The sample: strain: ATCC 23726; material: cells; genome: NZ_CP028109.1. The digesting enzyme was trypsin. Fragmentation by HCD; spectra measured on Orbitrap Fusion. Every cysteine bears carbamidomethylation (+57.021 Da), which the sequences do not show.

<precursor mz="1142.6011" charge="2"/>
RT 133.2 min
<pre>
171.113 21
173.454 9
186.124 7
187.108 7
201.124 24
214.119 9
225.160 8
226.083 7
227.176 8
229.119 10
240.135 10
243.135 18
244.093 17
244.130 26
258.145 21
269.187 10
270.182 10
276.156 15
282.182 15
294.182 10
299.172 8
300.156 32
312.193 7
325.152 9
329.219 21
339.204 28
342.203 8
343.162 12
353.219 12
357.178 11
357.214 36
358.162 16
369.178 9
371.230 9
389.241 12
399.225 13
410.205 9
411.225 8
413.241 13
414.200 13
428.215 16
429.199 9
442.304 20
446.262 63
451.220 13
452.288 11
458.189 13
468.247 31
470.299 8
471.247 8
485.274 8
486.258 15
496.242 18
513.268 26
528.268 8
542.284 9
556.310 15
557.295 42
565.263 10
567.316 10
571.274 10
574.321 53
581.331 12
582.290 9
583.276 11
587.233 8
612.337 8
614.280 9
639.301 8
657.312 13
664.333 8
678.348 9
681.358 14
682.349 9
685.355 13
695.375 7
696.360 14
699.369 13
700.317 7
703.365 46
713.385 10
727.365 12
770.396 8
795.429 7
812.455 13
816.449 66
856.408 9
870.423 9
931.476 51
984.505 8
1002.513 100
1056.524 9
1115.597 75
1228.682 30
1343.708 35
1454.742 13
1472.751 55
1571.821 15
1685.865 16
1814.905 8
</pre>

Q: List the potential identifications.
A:
  LSVGLENVEDIIADLEQGLEK (confidence 99%)

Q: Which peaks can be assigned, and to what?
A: 171.11 = internal GL | 186.12 = internal NV-CO | 187.11 = internal SV | 201.12 = b2 | 214.12 = internal NV | 226.08 = internal EN-H2O | 227.18 = internal II | 229.12 = internal VE | 243.14 = internal LE | 244.09 = internal EN | 244.13 = internal SVG | 258.15 = y2-H2O | 270.18 = internal VGL | 276.16 = y2 | 282.18 = b3-H2O | 299.17 = internal QGL | 300.16 = internal GLE | 325.15 = internal ENV-H2O | 329.22 = a4 | 339.20 = b4-H2O | 342.20 = internal DII | 343.16 = internal ENV | 357.18 = internal LEN | 357.21 = b4 | 358.16 = internal EDI | 371.23 = y3-H2O | 389.24 = y3 | 399.23 = internal VGLE | 413.24 = internal DIIA | 414.20 = internal GLEN | 428.22 = internal LEQG | 429.20 = internal ADLE | 442.30 = a5 | 446.26 = y4 | 452.29 = b5-H2O | 458.19 = internal NVED | 470.30 = b5 | 471.25 = internal EDII | 556.31 = y5-H2O | 557.30 = y5-NH3 | 574.32 = y5 | 581.33 = b6-H2O | 685.36 = y6-H2O | 695.38 = b7-H2O | 696.36 = b7-NH3 | 703.37 = y6 | 713.39 = b7 | 795.43 = b8-NH3 | 812.46 = b8 | 816.45 = y7 | 931.48 = y8 | 984.51 = y9-H2O | 1002.51 = y9 | 1056.52 = b10 | 1115.60 = y10 | 1228.68 = y11 | 1343.71 = y12 | 1454.74 = y13-H2O | 1472.75 = y13 | 1571.82 = y14 | 1685.87 = y15 | 1814.91 = y16

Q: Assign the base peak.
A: That peak, m/z 1002.513, is y9: the last 9 residues (ADLEQGLEK), charge 1+.

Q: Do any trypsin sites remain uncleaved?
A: It has none.

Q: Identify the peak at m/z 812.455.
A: What appears at m/z 812.455 is b8, namely the first 8 residues (LSVGLENV), charge 1+.